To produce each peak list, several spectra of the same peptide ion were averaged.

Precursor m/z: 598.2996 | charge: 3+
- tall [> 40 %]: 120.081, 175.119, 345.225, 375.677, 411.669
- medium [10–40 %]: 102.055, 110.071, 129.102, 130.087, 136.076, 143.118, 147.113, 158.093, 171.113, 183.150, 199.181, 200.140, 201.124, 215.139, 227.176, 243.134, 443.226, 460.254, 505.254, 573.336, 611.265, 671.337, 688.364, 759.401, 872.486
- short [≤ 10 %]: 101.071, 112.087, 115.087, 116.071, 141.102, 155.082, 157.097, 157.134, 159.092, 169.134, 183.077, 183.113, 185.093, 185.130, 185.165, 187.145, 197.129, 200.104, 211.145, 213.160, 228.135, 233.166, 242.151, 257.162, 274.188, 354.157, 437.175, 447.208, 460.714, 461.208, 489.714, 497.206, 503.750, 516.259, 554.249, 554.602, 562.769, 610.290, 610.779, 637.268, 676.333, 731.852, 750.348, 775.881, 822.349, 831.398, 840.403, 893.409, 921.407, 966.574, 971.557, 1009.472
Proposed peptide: IEAQLNDVIADLDAVR with a potassium ion in place of a proton (+37.956 Da) (unlocalised)
Assignment confidence: 0.99
Source protein: tRNA modification GTPase MnmE (mnmE, P25522)
Protein's organism: Escherichia coli
Peaks accounted for:
- 101.071: immonium Q
- 102.055: immonium E
- 112.087: immonium R-NH3
- 158.093: y1-NH3+
- 175.119: y1+
- 215.139: a2+
- 243.134: b2+
- 257.162: y2-NH3+
- 274.188: y2+
- 345.225: y3+
- 437.175: int D[Cation:K]VIA
- 443.226: y4-NH3+
- 460.254: y4+
- 562.769: y10++
- 573.336: y5+
- 671.337: y6-NH3+
- 676.333: y12++
- 688.364: y6+
- 731.852: y13-NH3++
- 759.401: y7+
- 775.881: y14++
- 822.349: b7+
- 831.398: y15-H2O++
- 840.403: y15++
- 872.486: y8+
- 893.409: a8+
- 921.407: b8+
- 971.557: y9+

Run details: The sample comes from Escherichia coli. Fragmentation: HCD.